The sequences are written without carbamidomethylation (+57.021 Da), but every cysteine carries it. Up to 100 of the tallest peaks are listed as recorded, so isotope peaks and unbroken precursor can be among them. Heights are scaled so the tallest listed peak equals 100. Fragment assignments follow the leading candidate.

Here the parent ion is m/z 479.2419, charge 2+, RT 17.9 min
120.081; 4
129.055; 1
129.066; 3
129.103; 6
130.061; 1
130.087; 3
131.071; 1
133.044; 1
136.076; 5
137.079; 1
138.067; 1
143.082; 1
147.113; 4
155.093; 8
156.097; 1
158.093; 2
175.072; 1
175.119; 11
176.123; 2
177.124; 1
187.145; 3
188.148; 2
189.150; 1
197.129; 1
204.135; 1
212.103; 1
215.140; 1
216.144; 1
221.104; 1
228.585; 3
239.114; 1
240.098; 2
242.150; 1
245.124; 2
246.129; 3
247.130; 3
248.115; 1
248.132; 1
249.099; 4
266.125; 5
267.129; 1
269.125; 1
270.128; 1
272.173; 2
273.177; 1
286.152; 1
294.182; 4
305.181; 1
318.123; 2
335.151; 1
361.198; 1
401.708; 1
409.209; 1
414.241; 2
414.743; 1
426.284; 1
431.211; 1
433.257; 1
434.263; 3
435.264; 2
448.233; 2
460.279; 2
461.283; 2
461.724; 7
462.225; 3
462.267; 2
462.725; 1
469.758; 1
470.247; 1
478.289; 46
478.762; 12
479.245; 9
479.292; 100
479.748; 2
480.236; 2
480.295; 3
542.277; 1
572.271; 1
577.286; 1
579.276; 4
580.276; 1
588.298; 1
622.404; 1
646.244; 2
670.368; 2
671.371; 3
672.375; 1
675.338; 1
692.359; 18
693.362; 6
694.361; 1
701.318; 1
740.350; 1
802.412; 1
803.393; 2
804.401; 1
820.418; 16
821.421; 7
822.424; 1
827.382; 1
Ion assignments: 133.044 imm. C(cam), 158.093 y1-NH3, 175.119 y1, 176.123 y1 iso1, 177.124 y1 iso2, 248.115 b2-H2O, 249.099 b2-NH3, 266.125 b2, 267.129 b2 iso1, 318.123 y2-NH3, 335.151 y2, 361.198 b3-H2O, 431.211 y3-NH3, 448.233 y3, 479.245 precursor^2+, 479.748 precursor^2+ iso1, 579.276 y4, 580.276 y4 iso1, 675.338 y5-NH3, 692.359 y5, 693.362 y5 iso1, 694.361 y5 iso2, 803.393 y6-NH3, 804.401 y6-NH3 iso1, 820.418 y6, 821.421 y6 iso1, 822.424 y6 iso2
Ranking:
1) HQLMLCR - almost certain
Modifications: only the fixed ones | Chemical formula: C39H68N14O10S2 | Error: +0.9 ppm | Matched intensity: 27% | Backbone bonds with an ion: 6 of 6 | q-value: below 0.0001 | Protein match: Centrosomal protein of 128 kDa (CEP128, Q6ZU80) | Organism: Homo sapiens | Order not shown by the fragments: none

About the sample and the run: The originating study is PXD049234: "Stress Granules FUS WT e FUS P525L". The specimen is from Homo sapiens. Recorded for this sample: material: stress granule immunoprecipitate; genotype: FUS P525L; treatment: anti-GFP pull-down (GFP-G3BP1); stress: sodium arsenite 0.5 mM. The proteins were cleaved with trypsin. For these measurements the instrument was Orbitrap Exploris 480 and fragmentation was done by HCD.